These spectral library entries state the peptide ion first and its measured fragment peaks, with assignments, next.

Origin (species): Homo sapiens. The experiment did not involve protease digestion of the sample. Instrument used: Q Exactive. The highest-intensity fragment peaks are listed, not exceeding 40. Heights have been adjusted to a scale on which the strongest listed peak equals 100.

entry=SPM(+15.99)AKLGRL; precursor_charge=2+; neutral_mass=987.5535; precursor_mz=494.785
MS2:
m/z=129.102; relInt=3.35
m/z=132.102; relInt=3.53; assignment=y1
m/z=141.102; relInt=2.65
m/z=157.097; relInt=6.90; assignment=a2
m/z=185.092; relInt=4.32; assignment=b2
m/z=245.095; relInt=2.79
m/z=247.111; relInt=22.69
m/z=325.197; relInt=4.70
m/z=345.223; relInt=4.87; assignment=y3
m/z=420.266; relInt=3.34
m/z=421.258; relInt=3.14
m/z=430.266; relInt=2.58
m/z=437.725; relInt=9.64
m/z=458.308; relInt=9.60; assignment=y4
m/z=586.403; relInt=10.97; assignment=y5
m/z=588.353; relInt=2.47
m/z=589.358; relInt=4.40
m/z=633.384; relInt=7.07
m/z=643.360; relInt=4.78
m/z=657.440; relInt=19.03; assignment=y6
m/z=706.353; relInt=5.50
m/z=740.477; relInt=14.22; assignment=y7-CH4SO
m/z=744.450; relInt=39.18
m/z=776.383; relInt=2.86
m/z=777.393; relInt=8.69
m/z=793.462; relInt=4.65; assignment=b8-CH4SO
m/z=804.476; relInt=15.69; assignment=y7
m/z=811.478; relInt=9.47
m/z=819.358; relInt=2.78
m/z=837.528; relInt=12.56; assignment=y8-CH4SO
m/z=857.467; relInt=4.16; assignment=b8
m/z=874.441; relInt=3.94
m/z=875.454; relInt=23.96
m/z=889.503; relInt=11.41
m/z=901.527; relInt=24.71; assignment=y8
m/z=906.549; relInt=10.50
m/z=924.561; relInt=68.85
m/z=969.542; relInt=17.93
m/z=972.531; relInt=2.57
m/z=988.555; relInt=100.00; assignment=precursor
P(correct): 0.99

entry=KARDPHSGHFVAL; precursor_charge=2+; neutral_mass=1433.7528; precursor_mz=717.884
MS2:
m/z=471.268; relInt=16.02; assignment=b4
m/z=516.236; relInt=1.15; assignment=internal PHSGH
m/z=528.259; relInt=1.02
m/z=586.335; relInt=1.14; assignment=y5
m/z=599.293; relInt=1.08
m/z=608.309; relInt=1.08; assignment=b11-NH3^2+
m/z=643.342; relInt=1.72
m/z=660.795; relInt=1.47
m/z=663.293; relInt=1.14
m/z=705.380; relInt=3.76; assignment=b6
m/z=730.389; relInt=1.10; assignment=y7
m/z=762.370; relInt=3.21
m/z=774.399; relInt=1.12; assignment=b7-H2O
m/z=833.407; relInt=1.91
m/z=849.432; relInt=2.68; assignment=b8
m/z=946.493; relInt=1.07; assignment=y9-H2O
m/z=958.495; relInt=4.45; assignment=a9
m/z=964.502; relInt=11.94; assignment=y9
m/z=968.482; relInt=1.41; assignment=b9-H2O
m/z=986.487; relInt=16.50; assignment=b9
m/z=1088.541; relInt=2.03
m/z=1105.563; relInt=18.79; assignment=a10
m/z=1115.551; relInt=5.35; assignment=b10-H2O
m/z=1133.561; relInt=39.50; assignment=b10
m/z=1187.624; relInt=1.13
m/z=1204.632; relInt=16.37; assignment=a11
m/z=1214.606; relInt=3.57
m/z=1232.628; relInt=46.61; assignment=b11
m/z=1275.667; relInt=4.06; assignment=a12
m/z=1286.643; relInt=2.98; assignment=b12-NH3
m/z=1303.666; relInt=34.42; assignment=b12
m/z=1321.686; relInt=5.45
m/z=1369.683; relInt=8.33
m/z=1371.714; relInt=2.26
m/z=1398.726; relInt=1.24
m/z=1416.751; relInt=12.19
m/z=1434.758; relInt=100.00; assignment=precursor
P(correct): 0.99

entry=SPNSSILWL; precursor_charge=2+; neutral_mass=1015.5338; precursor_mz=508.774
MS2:
m/z=130.065; relInt=9.23
m/z=132.102; relInt=35.13; assignment=y1
m/z=159.092; relInt=100.00; assignment=imm. W
m/z=177.112; relInt=3.68
m/z=187.086; relInt=23.19
m/z=212.103; relInt=6.66; assignment=internal PN
m/z=263.139; relInt=6.25
m/z=265.164; relInt=14.16
m/z=281.124; relInt=5.07; assignment=b3-H2O
m/z=299.135; relInt=18.32; assignment=b3
m/z=300.171; relInt=6.09; assignment=y2-H2O
m/z=301.154; relInt=56.85
m/z=318.181; relInt=23.23; assignment=y2
m/z=368.156; relInt=10.15; assignment=b4-H2O
m/z=386.167; relInt=14.30; assignment=b4
m/z=437.177; relInt=6.51
m/z=455.188; relInt=17.24; assignment=b5-H2O
m/z=473.199; relInt=11.39; assignment=b5
m/z=481.240; relInt=10.21
m/z=499.251; relInt=6.08; assignment=internal PNSSI
m/z=523.252; relInt=3.62
m/z=533.236; relInt=6.99
m/z=540.278; relInt=5.61
m/z=541.262; relInt=7.59
m/z=550.261; relInt=9.06
m/z=551.247; relInt=7.00
m/z=558.287; relInt=11.77; assignment=a6
m/z=568.273; relInt=47.18; assignment=b6-H2O
m/z=586.283; relInt=25.91; assignment=b6
m/z=612.338; relInt=4.74; assignment=internal PNSSIL
m/z=636.334; relInt=4.49
m/z=654.349; relInt=3.54
m/z=663.346; relInt=7.51
m/z=664.334; relInt=6.77
m/z=671.369; relInt=12.38; assignment=a7
m/z=681.356; relInt=27.23; assignment=b7-H2O
m/z=699.367; relInt=25.73; assignment=b7
m/z=841.461; relInt=3.33
m/z=885.446; relInt=5.71; assignment=b8
m/z=941.506; relInt=4.28
P(correct): 0.99